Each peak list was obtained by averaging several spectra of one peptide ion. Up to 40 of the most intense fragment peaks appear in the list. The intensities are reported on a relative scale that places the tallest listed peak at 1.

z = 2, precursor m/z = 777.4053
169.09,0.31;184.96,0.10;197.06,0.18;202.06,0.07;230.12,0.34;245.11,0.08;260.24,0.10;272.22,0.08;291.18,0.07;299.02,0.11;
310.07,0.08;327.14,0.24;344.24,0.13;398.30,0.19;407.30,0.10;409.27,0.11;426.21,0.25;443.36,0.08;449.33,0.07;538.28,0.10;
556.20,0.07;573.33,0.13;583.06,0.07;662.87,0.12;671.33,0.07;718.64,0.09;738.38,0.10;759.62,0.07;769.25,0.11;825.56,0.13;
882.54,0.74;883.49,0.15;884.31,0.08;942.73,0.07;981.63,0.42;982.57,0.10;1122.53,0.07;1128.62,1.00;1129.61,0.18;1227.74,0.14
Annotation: 260.24: y2 +LK, 407.30: y3 +F, 538.28: y4 +M, 738.38: y6 +SL, 825.56: y7 +S, 882.54: y8 +G, 981.63: y9 +V, 1128.62: y10 +F, 1227.74: y11 +V, 662.87: y12++ +P, 230.12: b2 +DN, 327.14: b3 +P, 426.21: b4 +V, 573.33: b5 +F, 310.07: b3-NH3, 409.27: b4-NH3, 556.20: b5-NH3, 202.06: a2, 398.30: a4, 769.25: precursor-NH3++, 883.49: y8 isotope, 982.57: y9 isotope
Suggested sequence: DNPVFVGSSLMFLK
Conf.: confident, 99%
Chemical formula: C72H112N16O20S
Cleavages seen: 10 of 13
From protein: D-alanyl-D-alanine carboxypeptidase DacD (dacD, P33013)
Order not fixed by the main ion series: D1-N2, S9-L10, L13-K14

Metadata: The sample originates from Escherichia coli. Dissociation method: HCD. Low-resolution MS/MS; allow 0.5 m/z on fragment masses.